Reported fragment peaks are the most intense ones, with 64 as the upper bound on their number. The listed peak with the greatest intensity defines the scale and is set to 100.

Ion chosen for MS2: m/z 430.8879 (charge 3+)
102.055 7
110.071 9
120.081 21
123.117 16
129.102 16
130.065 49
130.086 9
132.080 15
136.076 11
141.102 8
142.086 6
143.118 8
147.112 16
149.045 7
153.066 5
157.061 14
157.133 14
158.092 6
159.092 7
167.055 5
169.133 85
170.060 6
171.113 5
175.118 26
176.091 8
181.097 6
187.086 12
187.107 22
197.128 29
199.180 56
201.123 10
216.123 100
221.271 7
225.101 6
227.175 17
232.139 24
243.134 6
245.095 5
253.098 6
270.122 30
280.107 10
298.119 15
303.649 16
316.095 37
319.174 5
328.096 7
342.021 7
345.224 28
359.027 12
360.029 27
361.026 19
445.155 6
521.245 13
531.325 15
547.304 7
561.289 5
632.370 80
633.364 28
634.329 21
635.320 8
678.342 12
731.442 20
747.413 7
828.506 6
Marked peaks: a1 (102.055), y1-NH3 (158.092), immonium W (159.092), y1 (175.118), y2 (232.139), b2-H2O (298.119), y3 (345.224), b3-H2O (445.155), y4 (531.325), y5 (632.370), y6 (731.442), y7 (828.506)
Call: EWM[Oxidation]PVTK[Carboxymethyl]LGR (0.75)

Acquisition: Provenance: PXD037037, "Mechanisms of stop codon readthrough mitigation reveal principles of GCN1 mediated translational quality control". The study covers Caenorhabditis elegans and Homo sapiens. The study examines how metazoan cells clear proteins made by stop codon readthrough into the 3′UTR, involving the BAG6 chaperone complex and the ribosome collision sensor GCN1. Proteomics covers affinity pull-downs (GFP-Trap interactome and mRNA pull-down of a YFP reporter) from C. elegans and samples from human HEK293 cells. Proteolysis was carried out with trypsin. Spectra were acquired by HCD fragmentation; the instrument was Q Exactive HF.